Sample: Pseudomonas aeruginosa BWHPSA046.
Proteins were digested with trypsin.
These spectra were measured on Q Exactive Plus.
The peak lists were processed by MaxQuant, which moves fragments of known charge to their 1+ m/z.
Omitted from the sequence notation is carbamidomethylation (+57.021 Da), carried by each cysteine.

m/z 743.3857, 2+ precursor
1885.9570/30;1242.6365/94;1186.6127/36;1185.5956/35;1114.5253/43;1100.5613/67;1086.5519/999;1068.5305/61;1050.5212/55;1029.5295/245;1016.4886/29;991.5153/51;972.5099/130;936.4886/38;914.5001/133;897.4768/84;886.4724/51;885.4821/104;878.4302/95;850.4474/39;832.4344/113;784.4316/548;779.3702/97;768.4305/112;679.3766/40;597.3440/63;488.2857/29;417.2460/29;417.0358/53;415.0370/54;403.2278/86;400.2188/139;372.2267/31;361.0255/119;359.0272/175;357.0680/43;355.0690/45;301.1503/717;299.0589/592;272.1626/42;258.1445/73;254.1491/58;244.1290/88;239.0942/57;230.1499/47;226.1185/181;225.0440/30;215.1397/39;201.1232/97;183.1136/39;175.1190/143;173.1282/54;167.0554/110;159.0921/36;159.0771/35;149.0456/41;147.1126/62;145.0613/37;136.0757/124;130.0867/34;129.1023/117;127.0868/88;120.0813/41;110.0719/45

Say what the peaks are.
y11 = 1086.5519, b3 = 301.1503, y7 = 784.4316, y10 = 1029.5295, b2-H2O = 226.1185, y1 = 175.1190, b4 = 400.2188, y9 = 972.5099, y8 = 885.4821, y13 = 1242.6365, b2 = 244.1290, b1 = 145.0613, a4 = 372.2267, y3 = 417.2460, y4 = 488.2857

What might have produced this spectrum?
  [Carbamyl]-TVGVGGSTPAQALER (90%)

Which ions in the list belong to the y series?
y1, y3, y4, y7, y8, y9, y10, y11 and y13.

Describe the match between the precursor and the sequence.
theoretical_mz=743.3864; error=-1.0 ppm.

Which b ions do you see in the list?
b1, b2, b3 and b4.

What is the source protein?
Aminopeptidase P family protein (pepQ, A0A072ZEM5), residues 2 to 16; the same sequence is also encoded elsewhere (other genes: 3).